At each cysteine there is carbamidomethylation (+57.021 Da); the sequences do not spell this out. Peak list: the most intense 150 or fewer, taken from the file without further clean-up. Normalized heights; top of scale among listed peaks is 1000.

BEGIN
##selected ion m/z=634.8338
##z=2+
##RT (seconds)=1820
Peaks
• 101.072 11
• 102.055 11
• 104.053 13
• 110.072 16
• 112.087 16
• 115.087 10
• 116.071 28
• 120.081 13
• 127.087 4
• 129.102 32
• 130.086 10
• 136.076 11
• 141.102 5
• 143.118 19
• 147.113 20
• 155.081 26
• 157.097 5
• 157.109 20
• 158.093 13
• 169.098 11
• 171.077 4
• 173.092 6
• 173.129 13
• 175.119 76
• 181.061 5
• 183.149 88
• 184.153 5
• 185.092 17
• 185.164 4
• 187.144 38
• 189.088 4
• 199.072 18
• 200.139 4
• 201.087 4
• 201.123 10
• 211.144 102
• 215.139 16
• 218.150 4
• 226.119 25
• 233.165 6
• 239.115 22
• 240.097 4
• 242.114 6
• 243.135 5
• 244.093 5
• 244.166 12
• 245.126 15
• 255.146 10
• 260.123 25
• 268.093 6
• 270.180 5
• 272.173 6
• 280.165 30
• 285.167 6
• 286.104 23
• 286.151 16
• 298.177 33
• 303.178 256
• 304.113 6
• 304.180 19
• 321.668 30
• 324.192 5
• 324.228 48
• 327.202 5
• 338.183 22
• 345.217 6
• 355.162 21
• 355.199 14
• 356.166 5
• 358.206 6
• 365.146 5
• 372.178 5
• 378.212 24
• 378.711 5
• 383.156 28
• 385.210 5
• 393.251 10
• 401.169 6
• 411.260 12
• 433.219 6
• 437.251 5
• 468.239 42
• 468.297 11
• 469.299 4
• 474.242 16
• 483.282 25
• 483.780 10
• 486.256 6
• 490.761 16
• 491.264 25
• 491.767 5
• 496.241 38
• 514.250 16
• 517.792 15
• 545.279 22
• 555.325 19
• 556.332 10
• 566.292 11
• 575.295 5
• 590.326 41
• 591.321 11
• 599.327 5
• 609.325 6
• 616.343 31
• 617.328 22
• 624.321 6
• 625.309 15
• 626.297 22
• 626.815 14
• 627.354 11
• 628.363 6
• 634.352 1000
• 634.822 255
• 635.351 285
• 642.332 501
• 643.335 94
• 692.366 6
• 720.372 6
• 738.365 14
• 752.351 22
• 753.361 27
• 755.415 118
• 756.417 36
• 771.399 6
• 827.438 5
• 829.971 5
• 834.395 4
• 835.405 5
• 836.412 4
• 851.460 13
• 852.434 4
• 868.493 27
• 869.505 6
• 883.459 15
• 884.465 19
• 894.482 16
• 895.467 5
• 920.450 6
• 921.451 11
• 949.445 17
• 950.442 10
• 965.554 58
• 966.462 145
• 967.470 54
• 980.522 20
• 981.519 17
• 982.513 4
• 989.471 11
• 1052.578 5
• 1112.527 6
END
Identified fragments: 175.119 = y1, 474.242 = y5, 545.279 = y6, 642.332 = y7, 321.668 = y7++, 755.415 = y8, 378.212 = y8++, 868.493 = y9, 965.554 = y10, 483.282 = y10++, 1052.578 = y11, 304.113 = b3, 401.169 = b4, 514.250 = b5, 157.109 = y1-H2O, 158.093 = y1-NH3, 625.309 = y7-NH3, 517.792 = y11-H2O++, 199.072 = b2-H2O, 286.104 = b3-H2O, 383.156 = b4-H2O, 496.241 = b5-H2O, 609.325 = b6-H2O, 102.055 = a1, 189.088 = a2, 486.256 = a5, 226.119 = int PAG, 280.165 = int SPI-H2O, 298.177 = int SPI, 324.228 = int PIL, 385.210 = int SSPI, 411.260 = int SPIL, 101.072 = imm Q, 112.087 = imm R-NH3, 378.711 = y8++ isotope, 483.780 = y10++ isotope, 643.335 = y7 isotope, 756.417 = y8 isotope
Possible identities:
- ESSPILPAGGQGR, 0.98
Modified residues: none
Molecular formula: C53H89N17O19
Calculated monoisotopic mass: 1267.6521 Da
Error: +0.8 ppm
Explained intensity: 30%
Bonds covered: 8 of 12
From protein: NAD-dependent epimerase/dehydratase domain-containing protein (MXAN_1595, Q1DBX6)
Precursor neutral mass: 1267.653 Da

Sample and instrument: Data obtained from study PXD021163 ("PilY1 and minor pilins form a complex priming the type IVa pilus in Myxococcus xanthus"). Species sampled: Myxococcus xanthus DK 1622. The peptides result from digestion with trypsin. MS/MS acquired on Q Exactive.